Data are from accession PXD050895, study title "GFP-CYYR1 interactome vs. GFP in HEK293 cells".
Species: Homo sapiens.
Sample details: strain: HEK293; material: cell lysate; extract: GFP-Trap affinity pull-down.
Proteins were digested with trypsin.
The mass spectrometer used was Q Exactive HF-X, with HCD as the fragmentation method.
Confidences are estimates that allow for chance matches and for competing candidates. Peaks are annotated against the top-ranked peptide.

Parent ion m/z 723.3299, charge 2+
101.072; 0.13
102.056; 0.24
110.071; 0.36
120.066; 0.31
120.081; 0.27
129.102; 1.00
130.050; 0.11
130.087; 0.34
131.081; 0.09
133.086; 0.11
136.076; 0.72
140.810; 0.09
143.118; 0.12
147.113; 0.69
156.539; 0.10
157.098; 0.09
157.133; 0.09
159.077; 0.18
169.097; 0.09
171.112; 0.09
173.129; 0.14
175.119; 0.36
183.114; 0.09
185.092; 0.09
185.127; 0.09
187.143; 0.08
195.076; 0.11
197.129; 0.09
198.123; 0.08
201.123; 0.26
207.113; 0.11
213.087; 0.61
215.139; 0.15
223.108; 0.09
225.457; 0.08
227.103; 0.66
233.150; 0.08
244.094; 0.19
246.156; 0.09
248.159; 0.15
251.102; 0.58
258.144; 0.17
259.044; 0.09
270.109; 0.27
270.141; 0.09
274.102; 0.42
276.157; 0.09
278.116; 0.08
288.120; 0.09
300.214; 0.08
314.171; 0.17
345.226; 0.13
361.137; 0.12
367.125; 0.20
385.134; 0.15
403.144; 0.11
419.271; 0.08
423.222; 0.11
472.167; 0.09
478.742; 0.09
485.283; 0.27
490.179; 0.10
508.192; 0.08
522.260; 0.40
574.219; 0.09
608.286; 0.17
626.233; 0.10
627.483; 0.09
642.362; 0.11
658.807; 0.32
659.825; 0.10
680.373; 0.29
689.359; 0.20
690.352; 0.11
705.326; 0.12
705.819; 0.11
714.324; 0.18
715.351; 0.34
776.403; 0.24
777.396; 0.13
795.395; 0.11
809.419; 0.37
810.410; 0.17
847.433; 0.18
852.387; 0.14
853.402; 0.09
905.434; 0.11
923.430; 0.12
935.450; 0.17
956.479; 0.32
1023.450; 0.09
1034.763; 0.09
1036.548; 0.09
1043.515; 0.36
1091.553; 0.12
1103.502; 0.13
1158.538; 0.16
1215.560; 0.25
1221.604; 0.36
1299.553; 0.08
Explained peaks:
147.113,y1
276.157,y2
423.222,y3
680.373,y5
809.419,y6
956.479,y7
478.742,y7++
1043.515,y8
522.260,y8++
1158.538,y9
1215.560,y10
608.286,y10++
658.807,y11++
130.050,b1
288.120,b3
403.144,b4
490.179,b5
1023.450,b9
1299.553,b11
129.102,y1-H2O
130.087,y1-NH3
258.144,y2-H2O
213.087,b2-H2O
270.109,b3-H2O
385.134,b4-H2O
472.167,b5-H2O
102.056,a1
714.324,precursor-H2O++
274.102,TGD internal
361.137,TGDS internal
120.081,imm(F)
Rank 1: (ac)-STGDSFETRFEK (very strong)
Calculated mass: 1444.6470 Da
Intensity explained: 42%
Bond coverage: 10 of 11
Measured neutral mass: 1444.645 Da
Order taken from the database: T8-R9